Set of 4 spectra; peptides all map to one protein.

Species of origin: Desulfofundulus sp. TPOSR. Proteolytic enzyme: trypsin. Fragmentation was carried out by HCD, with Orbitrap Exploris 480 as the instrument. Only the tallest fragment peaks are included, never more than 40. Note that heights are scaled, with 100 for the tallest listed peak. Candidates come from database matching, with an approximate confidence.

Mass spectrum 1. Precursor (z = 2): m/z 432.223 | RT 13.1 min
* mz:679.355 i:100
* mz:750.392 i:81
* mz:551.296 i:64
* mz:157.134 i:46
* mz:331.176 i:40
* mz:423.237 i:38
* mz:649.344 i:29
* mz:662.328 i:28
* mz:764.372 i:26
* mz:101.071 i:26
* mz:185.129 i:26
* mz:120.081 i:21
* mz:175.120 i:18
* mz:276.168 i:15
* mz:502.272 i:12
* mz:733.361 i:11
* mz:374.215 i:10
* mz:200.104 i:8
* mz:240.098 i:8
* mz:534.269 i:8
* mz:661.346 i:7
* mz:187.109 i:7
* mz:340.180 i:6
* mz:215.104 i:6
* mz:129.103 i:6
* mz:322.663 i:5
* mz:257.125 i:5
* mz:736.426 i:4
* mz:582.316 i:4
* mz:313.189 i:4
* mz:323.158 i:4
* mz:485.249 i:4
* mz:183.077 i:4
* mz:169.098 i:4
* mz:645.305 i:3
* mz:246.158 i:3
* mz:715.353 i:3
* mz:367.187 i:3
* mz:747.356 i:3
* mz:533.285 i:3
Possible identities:
- VDFQQAR	near certain, 99%
Peak assignments: 101.071: immonium Q, 120.081: immonium F, 175.120: y1, 187.109: a2, 215.104: b2, 246.158: y2, 374.215: y3, 485.249: y4-NH3, 502.272: y4, 649.344: y5, 764.372: y6

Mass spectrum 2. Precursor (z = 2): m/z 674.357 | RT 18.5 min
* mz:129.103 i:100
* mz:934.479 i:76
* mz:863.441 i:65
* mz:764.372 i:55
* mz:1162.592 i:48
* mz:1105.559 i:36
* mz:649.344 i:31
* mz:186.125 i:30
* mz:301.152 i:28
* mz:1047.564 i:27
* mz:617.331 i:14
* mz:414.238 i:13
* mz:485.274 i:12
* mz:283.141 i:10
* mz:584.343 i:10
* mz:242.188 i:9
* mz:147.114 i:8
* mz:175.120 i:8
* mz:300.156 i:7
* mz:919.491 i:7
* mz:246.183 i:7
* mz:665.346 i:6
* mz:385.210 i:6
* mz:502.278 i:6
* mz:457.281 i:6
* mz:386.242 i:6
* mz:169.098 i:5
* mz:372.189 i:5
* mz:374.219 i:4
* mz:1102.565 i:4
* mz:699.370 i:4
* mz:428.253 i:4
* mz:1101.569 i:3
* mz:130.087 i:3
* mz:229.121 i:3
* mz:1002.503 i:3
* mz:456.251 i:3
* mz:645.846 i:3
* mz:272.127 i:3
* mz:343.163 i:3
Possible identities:
- GKDLAVDFQQAR	near certain, 99%
Peak assignments: 169.098: b2-NH3, 175.120: y1, 186.125: b2, 229.121: int. DL, 283.141: b3-H2O, 300.156: int. DLA, 301.152: b3, 374.219: y3, 386.242: a4, 414.238: b4, 428.253: int. KDLA, 457.281: a5, 485.274: b5, 502.278: y4, 584.343: b6, 645.846: y11++, 649.344: y5, 665.346: precursor-H2O++, 699.370: b7, 764.372: y6, 863.441: y7, 934.479: y8, 1047.564: y9, 1102.565: b10, 1162.592: y10

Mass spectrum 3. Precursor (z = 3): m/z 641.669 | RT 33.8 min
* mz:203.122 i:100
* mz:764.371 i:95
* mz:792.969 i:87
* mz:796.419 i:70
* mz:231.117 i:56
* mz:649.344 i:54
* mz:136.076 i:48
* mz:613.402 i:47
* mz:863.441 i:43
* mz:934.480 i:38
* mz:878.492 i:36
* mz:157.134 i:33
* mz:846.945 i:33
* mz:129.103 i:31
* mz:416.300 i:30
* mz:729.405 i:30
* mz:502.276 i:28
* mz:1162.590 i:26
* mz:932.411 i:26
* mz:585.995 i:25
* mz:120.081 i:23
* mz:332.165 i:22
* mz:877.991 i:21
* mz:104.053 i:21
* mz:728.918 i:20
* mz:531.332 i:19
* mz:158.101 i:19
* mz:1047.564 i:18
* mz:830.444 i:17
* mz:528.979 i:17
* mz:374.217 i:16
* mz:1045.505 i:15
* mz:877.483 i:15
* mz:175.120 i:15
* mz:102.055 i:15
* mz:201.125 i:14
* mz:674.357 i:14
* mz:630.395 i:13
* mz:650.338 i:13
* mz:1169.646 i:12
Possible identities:
- MVTPFGKDLAVDFQQAR	near certain, 99%
Peak assignments: 104.053: immonium M, 120.081: immonium F, 175.120: y1, 201.125: int. VT, 203.122: a2, 231.117: b2, 332.165: b3, 374.217: y3, 502.276: y4, 649.344: y5, 674.357: y12++, 764.371: y6, 796.419: y14++, 846.945: y15++, 863.441: y7, 934.480: y8, 1047.564: y9, 1162.590: y10

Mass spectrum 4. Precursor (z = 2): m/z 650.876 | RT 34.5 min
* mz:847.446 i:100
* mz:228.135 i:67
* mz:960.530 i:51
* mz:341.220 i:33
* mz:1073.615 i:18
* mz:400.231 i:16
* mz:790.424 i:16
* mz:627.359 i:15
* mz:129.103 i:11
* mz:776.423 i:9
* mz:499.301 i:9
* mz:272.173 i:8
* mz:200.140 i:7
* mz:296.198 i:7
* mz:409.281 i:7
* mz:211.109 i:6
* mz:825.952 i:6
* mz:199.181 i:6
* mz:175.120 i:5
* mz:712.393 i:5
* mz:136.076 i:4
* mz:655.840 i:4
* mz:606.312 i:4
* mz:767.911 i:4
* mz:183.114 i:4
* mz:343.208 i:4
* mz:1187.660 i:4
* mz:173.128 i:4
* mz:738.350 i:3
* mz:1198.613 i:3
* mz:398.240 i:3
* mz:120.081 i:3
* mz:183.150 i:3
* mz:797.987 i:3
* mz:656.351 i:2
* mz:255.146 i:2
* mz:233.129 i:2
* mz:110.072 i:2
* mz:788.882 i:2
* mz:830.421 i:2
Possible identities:
- LNLLGYQVGAPR	near certain, 99%
Peak assignments: 136.076: immonium Y, 175.120: y1, 200.140: a2, 211.109: b2-NH3, 228.135: b2, 255.146: y2-NH3, 272.173: y2, 341.220: b3, 343.208: y3, 398.240: int. NLLG, 400.231: y4, 499.301: y5, 627.359: y6, 790.424: y7, 830.421: y8-NH3, 847.446: y8, 960.530: y9, 1073.615: y10, 1187.660: y11

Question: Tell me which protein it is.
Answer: 4-hydroxy-tetrahydrodipicolinate synthase (dapA, A0A1M6B6J5, Desulfofundulus thermosubterraneus).

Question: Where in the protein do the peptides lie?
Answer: MVTPFGKDLAVDFQQAR (12-28), GKDLAVDFQQAR (17-28), VDFQQAR (22-28), LNLLGYQVGAPR (259-270).

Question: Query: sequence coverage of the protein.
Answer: 29 of the 294 residues, or 10%.